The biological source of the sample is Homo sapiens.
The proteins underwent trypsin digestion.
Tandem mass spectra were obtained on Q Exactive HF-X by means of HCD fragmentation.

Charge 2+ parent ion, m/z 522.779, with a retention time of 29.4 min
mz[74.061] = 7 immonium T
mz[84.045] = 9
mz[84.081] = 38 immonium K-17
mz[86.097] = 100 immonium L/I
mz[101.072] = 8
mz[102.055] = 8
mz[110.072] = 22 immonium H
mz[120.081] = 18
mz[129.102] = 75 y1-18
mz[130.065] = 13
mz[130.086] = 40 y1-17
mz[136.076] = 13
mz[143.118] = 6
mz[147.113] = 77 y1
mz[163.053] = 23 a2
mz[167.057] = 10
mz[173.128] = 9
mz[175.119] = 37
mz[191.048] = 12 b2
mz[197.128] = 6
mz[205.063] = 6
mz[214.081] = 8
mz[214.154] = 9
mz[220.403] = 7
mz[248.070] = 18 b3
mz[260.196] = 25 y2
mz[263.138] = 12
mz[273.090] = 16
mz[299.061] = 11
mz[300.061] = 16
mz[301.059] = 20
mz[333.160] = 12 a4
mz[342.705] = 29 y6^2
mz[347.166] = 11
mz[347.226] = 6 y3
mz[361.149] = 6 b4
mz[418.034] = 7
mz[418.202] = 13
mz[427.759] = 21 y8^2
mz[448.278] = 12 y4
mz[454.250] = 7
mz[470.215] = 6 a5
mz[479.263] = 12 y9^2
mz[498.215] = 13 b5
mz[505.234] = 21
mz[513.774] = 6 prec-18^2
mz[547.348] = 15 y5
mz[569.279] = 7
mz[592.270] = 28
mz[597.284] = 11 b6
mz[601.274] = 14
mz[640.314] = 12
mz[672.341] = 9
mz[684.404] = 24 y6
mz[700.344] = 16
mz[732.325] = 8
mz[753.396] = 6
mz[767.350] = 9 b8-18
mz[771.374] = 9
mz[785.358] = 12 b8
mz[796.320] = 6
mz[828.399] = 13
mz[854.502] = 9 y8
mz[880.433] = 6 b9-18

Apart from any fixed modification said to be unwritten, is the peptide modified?
No, none.

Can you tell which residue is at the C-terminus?
It is lysine (K).

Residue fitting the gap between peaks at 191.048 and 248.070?
gap=57.022; residue=glycine (G); residue mass=57.021

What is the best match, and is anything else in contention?
* SCGLHVTSIK, 99%

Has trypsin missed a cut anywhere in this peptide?
The peptide contains none.